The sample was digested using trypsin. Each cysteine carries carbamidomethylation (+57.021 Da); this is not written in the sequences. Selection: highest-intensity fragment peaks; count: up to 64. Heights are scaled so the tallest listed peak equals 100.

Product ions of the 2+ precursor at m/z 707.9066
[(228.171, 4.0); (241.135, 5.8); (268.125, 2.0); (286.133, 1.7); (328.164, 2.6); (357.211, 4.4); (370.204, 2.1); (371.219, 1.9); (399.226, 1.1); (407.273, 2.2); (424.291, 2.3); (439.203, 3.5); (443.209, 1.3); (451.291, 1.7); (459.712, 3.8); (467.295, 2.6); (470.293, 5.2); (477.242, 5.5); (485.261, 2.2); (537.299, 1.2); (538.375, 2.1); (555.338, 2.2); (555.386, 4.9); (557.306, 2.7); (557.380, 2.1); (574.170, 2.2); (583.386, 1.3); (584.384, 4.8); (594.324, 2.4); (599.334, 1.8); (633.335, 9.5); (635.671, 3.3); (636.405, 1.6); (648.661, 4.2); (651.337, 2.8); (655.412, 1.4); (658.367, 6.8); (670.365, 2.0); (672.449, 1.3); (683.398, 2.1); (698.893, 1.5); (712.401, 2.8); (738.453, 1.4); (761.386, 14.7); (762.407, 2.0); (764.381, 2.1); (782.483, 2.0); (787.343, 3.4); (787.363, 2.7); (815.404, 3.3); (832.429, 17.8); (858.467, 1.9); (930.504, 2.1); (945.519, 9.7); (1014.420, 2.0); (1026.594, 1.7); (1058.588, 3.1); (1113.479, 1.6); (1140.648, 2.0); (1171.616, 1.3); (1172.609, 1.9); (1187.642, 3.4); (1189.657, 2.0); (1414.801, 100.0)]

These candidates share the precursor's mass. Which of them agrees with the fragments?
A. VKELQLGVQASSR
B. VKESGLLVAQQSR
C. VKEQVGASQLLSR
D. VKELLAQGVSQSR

Choice D (VKELLAQGVSQSR).

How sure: 0.99
Peak annotations: b2 (228.171), b3 (357.211), b4 (470.293), y4 (477.242), a5 (555.386), b5 (583.386), y11^2 (594.324), y6 (633.335), b6-H2O (636.405), y12^2 (658.367), p-H2O^2 (698.893), y7 (761.386), b7 (782.483), y8-NH3 (815.404), y8 (832.429), y9 (945.519), y10 (1058.588), y11 (1187.642), p (1414.801)